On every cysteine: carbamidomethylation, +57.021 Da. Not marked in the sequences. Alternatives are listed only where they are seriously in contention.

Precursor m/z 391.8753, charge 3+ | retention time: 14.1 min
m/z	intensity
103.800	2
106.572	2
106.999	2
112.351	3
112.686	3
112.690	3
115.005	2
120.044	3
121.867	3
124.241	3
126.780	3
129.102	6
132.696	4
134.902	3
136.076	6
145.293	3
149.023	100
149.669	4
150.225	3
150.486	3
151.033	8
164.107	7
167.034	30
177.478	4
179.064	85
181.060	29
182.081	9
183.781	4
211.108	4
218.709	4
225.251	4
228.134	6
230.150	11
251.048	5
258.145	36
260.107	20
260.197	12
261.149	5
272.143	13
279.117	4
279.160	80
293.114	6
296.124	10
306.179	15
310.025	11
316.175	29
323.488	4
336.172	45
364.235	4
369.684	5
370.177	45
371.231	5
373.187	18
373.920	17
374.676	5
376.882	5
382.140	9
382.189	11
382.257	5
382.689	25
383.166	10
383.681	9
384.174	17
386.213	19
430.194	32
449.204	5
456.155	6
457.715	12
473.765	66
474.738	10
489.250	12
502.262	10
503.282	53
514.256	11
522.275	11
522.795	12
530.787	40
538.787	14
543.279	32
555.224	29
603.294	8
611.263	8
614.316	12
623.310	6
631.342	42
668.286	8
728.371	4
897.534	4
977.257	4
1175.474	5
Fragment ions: 260.197 (y2 +IK), 503.282 (y4 +NE), 631.342 (y5 +Q), 316.175 (y5^2), 430.194 (b4), 543.279 (b5 +I), 272.143 (b5^2), 336.172 (b6^2 +Q), 457.715 (b8^2 +NE), 514.256 (b9^2 +I), 129.102 (y1-H2O), 371.231 (y3-H2O), 614.316 (y5-NH3), 449.204 (b8-NH3^2)
Candidate: KADDIQNEIK (prob. 0.95)
Calculated monoisotopic mass: 1172.6037 Da; Intensity explained: 23%; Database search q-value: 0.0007; Protein match: ATP-dependent Clp protease ATP-binding subunit ClpL (clpL, Q99R88); Residues: 357-366; Taxon: Staphylococcus aureus; Stretches of unproven order: K1-D4, N7-E8

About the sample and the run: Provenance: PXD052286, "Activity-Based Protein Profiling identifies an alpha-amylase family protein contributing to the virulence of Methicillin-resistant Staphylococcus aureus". Source organism: Staphylococcus aureus. Conditions of this sample: strain: USA300 JE2; material: cells; medium: tryptic soy agar with 100 mM MgCl2; time: 24 h growth; extract: streptavidin enrichment of probe-labelled proteins. Proteins were proteolysed with trypsin. The mass spectrometer used was LTQ Orbitrap, with CID as the fragmentation method.